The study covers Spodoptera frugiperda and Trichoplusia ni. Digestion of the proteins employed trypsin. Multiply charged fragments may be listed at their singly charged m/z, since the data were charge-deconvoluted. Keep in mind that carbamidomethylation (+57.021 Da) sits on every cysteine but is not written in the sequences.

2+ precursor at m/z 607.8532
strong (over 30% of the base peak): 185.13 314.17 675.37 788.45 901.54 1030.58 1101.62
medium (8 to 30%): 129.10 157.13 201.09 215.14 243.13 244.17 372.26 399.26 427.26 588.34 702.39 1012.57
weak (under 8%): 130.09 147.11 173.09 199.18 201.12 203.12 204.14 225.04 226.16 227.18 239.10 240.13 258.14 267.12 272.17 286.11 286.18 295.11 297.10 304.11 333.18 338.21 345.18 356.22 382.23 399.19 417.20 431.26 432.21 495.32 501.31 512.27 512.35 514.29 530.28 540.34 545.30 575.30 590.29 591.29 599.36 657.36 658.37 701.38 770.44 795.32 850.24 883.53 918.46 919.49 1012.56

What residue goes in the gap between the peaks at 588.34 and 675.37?
The two peaks differ by 87.03; this matches serine (S), residue mass 87.03.

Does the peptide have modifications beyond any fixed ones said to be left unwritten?
None to report.

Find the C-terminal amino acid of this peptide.
K (lysine).

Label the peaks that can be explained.
147.11 (y1), 244.17 (y2), 372.26 (y3), 501.31 (y4), 588.34 (y5), 675.37 (y6), 788.45 (y7), 901.54 (y8), 1030.58 (y9), 1101.62 (y10), 185.13 (b2), 314.17 (b3), 427.26 (b4), 540.34 (b5), 129.10 (y1-H2O), 130.09 (y1-NH3), 226.16 (y2-H2O), 657.36 (y6-H2O), 770.44 (y7-H2O), 883.53 (y8-H2O), 1012.57 (y9-H2O), 157.13 (a2), 286.18 (a3), 399.26 (a4), 512.35 (a5), 173.09 (int. AE-CO), 199.18 (int. LL-CO), 201.09 (int. AE), 201.12 (int. LS), 215.14 (int. EL-CO), 227.18 (int. LL), 240.13 (int. EK-H2O), 243.13 (int. EL), 258.14 (int. EK), 286.11 (int. SSE-H2O), 304.11 (int. SSE), 338.21 (int. ELL-H2O), 345.18 (int. SEK), 356.22 (int. ELL), 417.20 (int. LSSE), 432.21 (int. SSEK)

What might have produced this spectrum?
LAELLSSEKPK
Posterior probability: 99%

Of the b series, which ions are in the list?
b2, b3, b4 and b5.